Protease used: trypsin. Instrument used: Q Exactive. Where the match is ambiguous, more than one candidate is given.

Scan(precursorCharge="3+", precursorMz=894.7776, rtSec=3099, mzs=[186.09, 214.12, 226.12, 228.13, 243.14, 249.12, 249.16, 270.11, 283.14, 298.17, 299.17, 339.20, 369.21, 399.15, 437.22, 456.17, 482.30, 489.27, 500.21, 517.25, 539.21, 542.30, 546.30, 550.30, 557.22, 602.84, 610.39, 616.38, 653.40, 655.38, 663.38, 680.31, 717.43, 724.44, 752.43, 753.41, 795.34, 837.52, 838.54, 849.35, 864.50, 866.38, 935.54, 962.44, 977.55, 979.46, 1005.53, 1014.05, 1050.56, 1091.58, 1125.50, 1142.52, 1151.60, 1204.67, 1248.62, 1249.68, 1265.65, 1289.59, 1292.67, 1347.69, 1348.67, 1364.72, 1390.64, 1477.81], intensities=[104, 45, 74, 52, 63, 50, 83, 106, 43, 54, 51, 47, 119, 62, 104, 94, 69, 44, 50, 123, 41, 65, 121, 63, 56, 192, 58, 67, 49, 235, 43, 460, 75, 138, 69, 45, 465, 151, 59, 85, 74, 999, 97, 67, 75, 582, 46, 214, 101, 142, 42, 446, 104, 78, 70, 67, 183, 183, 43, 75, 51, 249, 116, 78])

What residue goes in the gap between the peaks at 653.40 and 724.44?
With a residue mass of 71.04, alanine (A) matches the gap of 71.04.

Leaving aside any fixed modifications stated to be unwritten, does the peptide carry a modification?
Nope.

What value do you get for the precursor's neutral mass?
Taking the proton mass 1.00728 off the m/z and then multiplying by 3 gives 2681.311 Da.

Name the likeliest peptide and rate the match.
LNKPSLAIGPDGETFYIADYNNNR
Posterior probability: 99%

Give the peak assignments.
  228.13 b2
  243.14 int. NK
  249.12 int. TF
  270.11 int. GPD
  298.17 int. PSL
  339.20 b3-NH3
  369.21 int. PSLA
  399.15 int. PDGE
  482.30 int. PSLAI
  517.25 y4
  653.40 b6
  680.31 y5
  724.44 b7
  795.34 y6
  837.52 b8
  849.35 y7-NH3
  866.38 y7
  962.44 y8-NH3
  979.46 y8
  1125.50 y9-NH3
  1142.52 y9
  1289.59 y10
  1390.64 y11
Another precursor seems to contribute: ANLKDLPPGANLIVNTDAFTGGNLKK (3+, m/z 894.49): b2 186.09, b3 299.17, b5 542.30, y6 616.38, b6 655.38, y7 717.43, b7 752.43, y8 864.50, b10 977.55, y10 1050.56, b11 1091.58, y11 1151.60, b12 1204.67, y12 1265.65, y13 1364.72, y14 1477.81